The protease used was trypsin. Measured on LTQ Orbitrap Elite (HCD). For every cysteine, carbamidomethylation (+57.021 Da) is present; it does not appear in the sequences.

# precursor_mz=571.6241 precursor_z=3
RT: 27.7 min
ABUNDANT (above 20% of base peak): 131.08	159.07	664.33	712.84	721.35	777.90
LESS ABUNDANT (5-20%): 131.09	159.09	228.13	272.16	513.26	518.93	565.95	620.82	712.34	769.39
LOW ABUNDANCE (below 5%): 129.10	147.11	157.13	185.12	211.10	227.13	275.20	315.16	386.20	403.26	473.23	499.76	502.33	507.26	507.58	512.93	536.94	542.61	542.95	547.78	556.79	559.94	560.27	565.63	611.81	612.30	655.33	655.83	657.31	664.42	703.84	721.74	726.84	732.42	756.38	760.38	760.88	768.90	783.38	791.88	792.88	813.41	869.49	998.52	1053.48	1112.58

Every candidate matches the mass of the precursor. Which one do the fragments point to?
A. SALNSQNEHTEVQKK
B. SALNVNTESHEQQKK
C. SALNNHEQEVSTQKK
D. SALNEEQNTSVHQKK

A - SALNSQNEHTEVQKK. For the b and y ions, the match counts are 17 for A, 10 for B, 8 for C and 8 for D.

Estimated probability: 0.99
Fragment ions:
| m/z | ion |
|---|---|
| 228.13 | int(LN) |
| 272.16 | b3 |
| 275.20 | y2 |
| 386.20 | b4 |
| 403.26 | y3 |
| 473.23 | b5 |
| 499.76 | y8 2+ |
| 502.33 | y4 |
| 518.93 | y13 3+ |
| 542.61 | y14 3+ |
| 542.95 | y14 3+ M+1 |
| 547.78 | y9-H2O 2+ |
| 556.79 | y9 2+ |
| 565.63 | precursor-H2O 3+ |
| 565.95 | precursor-NH3 3+ |
| 611.81 | y10-H2O 2+ |
| 612.30 | y10-NH3 2+ |
| 620.82 | y10 2+ |
| 655.33 | y11-H2O 2+ |
| 655.83 | y11-NH3 2+ |
| 664.33 | y11 2+ |
| 712.34 | y12-H2O 2+ |
| 712.84 | y12-NH3 2+ |
| 721.35 | y12 2+ |
| 732.42 | y6 |
| 768.90 | y13-H2O 2+ |
| 769.39 | y13-NH3 2+ |
| 777.90 | y13 2+ |
| 813.41 | y14 2+ |
| 869.49 | y7 |
| 998.52 | y8 |
| 1112.58 | y9 |